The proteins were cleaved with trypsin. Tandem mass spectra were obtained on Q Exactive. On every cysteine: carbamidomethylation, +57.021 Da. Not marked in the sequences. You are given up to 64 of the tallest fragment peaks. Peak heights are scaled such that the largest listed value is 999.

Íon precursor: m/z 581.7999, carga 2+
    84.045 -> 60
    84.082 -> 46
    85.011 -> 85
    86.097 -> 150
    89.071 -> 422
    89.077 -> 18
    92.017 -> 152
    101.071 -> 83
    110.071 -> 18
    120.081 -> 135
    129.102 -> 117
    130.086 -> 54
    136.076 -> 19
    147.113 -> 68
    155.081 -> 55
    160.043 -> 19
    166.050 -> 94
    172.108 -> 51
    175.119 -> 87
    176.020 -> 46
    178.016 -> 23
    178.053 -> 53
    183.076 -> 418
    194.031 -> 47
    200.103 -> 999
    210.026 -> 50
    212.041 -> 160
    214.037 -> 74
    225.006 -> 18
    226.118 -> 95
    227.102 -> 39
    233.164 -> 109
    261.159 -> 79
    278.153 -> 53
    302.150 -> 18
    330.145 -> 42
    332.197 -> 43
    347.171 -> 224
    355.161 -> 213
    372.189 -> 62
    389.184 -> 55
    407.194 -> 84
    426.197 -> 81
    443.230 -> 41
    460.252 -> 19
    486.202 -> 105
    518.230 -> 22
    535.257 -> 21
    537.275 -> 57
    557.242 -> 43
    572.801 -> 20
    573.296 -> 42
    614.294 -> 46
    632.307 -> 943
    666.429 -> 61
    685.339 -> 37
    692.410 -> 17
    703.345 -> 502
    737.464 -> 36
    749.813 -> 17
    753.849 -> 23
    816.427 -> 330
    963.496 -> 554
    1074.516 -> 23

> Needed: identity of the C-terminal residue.
The residue is lysine (K).

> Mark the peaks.
200.103 -> b(2), 632.307 -> y(5), 963.496 -> y(8), 703.345 -> y(6), 183.076 -> b(2)-NH3, 816.427 -> y(7), 347.171 -> b(3), 355.161 -> int. PQE, 86.097 -> imm L/I, 120.081 -> imm F, 129.102 -> y(1)-H2O, 233.164 -> int. FL-CO, 486.202 -> int. PQEM, 226.118 -> int. PQ, 407.194 -> y(3), 101.071 -> imm Q, 426.197 -> int. APQE, 261.159 -> int. FL, 147.113 -> y(1), 84.045 -> imm E-H2O, 537.275 -> y(9)-H2O^2, 389.184 -> y(3)-H2O, 130.086 -> y(1)-NH3, 278.153 -> y(2), 172.108 -> a(2), 614.294 -> y(5)-H2O, 84.082 -> imm K-NH3, 332.197 -> int. FLA, 330.145 -> b(3)-NH3, 443.230 -> b(4)-NH3, 685.339 -> y(6)-H2O, 518.230 -> y(4)-NH3, 535.257 -> y(4), 460.252 -> b(4)

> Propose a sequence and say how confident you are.
AQFLAPQEMK, 99%

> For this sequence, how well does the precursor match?
The calculated m/z equals 581.7999; accordingly, the error equals 0.0 ppm.